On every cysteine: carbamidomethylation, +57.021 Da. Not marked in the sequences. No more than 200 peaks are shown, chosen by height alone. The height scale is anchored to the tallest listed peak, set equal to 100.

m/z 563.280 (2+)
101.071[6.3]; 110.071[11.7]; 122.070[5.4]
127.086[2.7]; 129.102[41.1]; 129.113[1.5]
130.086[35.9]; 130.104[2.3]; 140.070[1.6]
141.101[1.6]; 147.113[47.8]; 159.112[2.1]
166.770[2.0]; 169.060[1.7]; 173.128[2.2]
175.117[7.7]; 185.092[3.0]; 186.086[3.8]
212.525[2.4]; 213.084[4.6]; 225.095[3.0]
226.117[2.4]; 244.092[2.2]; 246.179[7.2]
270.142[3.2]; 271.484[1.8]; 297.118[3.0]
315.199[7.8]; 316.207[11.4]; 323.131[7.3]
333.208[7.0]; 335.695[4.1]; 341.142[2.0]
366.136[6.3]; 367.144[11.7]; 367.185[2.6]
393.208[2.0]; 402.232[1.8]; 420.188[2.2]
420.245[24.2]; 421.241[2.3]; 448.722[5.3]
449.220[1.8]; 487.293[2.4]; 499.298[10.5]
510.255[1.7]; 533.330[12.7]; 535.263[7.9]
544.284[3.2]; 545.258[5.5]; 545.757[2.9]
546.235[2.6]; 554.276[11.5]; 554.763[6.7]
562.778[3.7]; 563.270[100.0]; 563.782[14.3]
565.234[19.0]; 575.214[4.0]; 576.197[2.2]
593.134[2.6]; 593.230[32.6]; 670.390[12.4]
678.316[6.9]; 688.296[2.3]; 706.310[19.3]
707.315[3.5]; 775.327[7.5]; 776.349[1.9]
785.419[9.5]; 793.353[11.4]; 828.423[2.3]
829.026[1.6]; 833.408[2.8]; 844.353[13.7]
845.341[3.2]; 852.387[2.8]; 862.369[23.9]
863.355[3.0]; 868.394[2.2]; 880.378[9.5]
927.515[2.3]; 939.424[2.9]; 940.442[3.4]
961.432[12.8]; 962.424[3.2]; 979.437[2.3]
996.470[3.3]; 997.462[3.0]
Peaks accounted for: 147.113 [y1 +K] | 246.179 [y2 +V] | 333.208 [y3 +S] | 420.245 [y4 +S] | 533.330 [y5 +I] | 670.390 [y6 +H] | 335.695 [y6++] | 785.419 [y7 +D] | 393.208 [y7++] | 213.084 [b2 +(pyro)-QT] | 341.142 [b3 +Q] | 593.230 [b5 +DH] | 297.118 [b5++] | 706.310 [b6 +I] | 793.353 [b7 +S] | 880.378 [b8 +S] | 979.437 [b9 +V] | 129.102 [y1-H2O] | 130.086 [y1-NH3] | 315.199 [y3-H2O] | 402.232 [y4-H2O] | 448.722 [y8-NH3++] | 323.131 [b3-H2O] | 575.214 [b5-H2O] | 576.197 [b5-NH3] | 688.296 [b6-H2O] | 775.327 [b7-H2O] | 862.369 [b8-H2O] | 863.355 [b8-NH3] | 961.432 [b9-H2O] | 962.424 [b9-NH3] | 185.092 [a2] | 565.234 [a5] | 678.316 [a6] | 554.276 [parent-H2O++] | 554.763 [parent-NH3++] | 244.092 [int(QD)] | 101.071 [Q immonium] | 110.071 [H immonium] | 449.220 [y8-NH3++ iso1] | 707.315 [b6 iso1]
Proposed sequence: (pyro)-QTQDHISSVK
Match probability: 99%
Matched intensity: 61%; Bonds covered: 8 of 9; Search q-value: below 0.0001

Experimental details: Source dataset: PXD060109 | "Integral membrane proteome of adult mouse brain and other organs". Organism of origin: Mus musculus. Cleavage enzyme: trypsin.